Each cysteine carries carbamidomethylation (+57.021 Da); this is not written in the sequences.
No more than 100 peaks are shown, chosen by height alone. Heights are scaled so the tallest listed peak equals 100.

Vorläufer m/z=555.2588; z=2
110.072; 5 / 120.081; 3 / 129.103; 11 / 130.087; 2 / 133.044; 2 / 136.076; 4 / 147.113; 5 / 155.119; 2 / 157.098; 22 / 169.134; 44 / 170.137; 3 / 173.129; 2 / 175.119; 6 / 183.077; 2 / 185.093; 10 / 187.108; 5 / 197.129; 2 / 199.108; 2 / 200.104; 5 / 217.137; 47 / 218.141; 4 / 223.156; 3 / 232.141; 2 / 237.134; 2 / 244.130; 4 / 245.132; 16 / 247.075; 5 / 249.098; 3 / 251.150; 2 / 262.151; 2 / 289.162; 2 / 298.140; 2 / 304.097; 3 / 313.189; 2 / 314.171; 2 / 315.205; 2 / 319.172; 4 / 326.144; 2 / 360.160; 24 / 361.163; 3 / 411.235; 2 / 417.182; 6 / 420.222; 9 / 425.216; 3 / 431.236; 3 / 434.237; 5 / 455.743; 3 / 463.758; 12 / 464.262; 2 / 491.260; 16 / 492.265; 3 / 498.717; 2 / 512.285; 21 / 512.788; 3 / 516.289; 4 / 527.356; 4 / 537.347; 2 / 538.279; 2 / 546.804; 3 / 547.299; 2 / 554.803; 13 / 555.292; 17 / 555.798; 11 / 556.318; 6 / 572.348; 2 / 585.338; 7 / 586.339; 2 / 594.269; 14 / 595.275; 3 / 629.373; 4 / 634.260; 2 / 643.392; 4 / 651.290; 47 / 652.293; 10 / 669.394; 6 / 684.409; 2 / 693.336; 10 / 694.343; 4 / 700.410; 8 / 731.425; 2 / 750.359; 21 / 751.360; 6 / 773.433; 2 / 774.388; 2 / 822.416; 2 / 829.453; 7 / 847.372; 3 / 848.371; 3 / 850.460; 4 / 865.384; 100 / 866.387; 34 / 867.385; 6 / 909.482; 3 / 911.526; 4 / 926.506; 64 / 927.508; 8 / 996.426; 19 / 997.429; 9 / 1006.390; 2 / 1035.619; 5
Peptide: no reliable match
Precursor neutral mass: 1108.503 Da

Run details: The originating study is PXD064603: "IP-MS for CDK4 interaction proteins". Sample source (organism): Homo sapiens. The sample: strain: HEK-293T; material: cells; genotype: Flag-CDK4 overexpression; treatment: anti-Flag immunoprecipitation; time: 48 h after transfection; extract: Flag M2-agarose pull-down, SDS-PAGE. Protease used: trypsin. Recorded with HCD fragmentation (instrument: Orbitrap Fusion Lumos).